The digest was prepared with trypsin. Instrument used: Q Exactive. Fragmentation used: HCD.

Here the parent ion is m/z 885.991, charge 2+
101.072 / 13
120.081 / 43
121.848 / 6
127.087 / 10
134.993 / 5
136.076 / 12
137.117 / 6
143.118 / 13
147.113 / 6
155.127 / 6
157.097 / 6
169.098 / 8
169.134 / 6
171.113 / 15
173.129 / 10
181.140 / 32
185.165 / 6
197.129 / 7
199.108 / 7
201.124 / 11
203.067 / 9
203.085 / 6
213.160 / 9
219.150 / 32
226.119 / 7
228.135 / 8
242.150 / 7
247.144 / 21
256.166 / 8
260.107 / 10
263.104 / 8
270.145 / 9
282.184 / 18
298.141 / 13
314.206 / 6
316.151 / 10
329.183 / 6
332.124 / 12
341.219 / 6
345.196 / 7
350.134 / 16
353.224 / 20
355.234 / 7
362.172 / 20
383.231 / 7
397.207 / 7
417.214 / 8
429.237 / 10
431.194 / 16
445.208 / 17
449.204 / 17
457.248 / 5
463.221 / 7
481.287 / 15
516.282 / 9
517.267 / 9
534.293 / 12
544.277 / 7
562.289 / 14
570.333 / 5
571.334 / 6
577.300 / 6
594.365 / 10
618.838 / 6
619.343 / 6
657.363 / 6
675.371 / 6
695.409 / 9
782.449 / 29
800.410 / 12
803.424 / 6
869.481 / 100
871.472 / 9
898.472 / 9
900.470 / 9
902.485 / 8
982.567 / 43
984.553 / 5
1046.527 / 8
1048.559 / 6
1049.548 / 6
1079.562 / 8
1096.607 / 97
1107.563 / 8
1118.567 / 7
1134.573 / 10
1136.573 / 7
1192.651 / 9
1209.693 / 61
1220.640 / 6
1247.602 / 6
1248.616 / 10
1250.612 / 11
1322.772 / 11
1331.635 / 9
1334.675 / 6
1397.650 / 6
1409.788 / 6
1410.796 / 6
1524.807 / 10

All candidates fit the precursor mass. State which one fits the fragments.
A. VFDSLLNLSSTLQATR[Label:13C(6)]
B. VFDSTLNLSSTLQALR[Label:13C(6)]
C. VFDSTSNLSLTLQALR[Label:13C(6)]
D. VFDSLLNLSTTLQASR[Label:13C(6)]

A, sequence VFDSLLNLSSTLQATR[Label:13C(6)]. Matched ions (b and y): 19 for A, 7 for B, 7 for C and 15 for D.

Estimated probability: 99%
Matched peaks:
mz,ion
101.07,immonium Q
120.08,immonium F
173.13,int. SL-CO
181.14,y1+
201.12,int. SL
203.07,int. DS
219.15,a2+
228.14,int. LN
242.15,int. LQ
247.14,b2+
263.10,int. FD
282.18,y2+
298.14,int. DSL-H2O
314.21,int. SLL
316.15,int. DSL
332.12,int. FDS-H2O
341.22,int. LLN
350.13,int. FDS
353.22,y3+
362.17,b3+
429.24,int. DSLL
431.19,b4-H2O+
449.20,b4+
463.22,int. FDSL
481.29,y4+
534.29,a5+
544.28,b5-H2O+
562.29,b5+
594.37,y5+
657.36,b6-H2O+
675.37,b6+
695.41,y6+
782.45,y7+
869.48,y8+
902.49,b8+
982.57,y9+
1079.56,y10-NH3+
1096.61,y10+
1192.65,y11-NH3+
1209.69,y11+
1322.77,y12+
1409.79,y13+
1410.80,y13+ isotope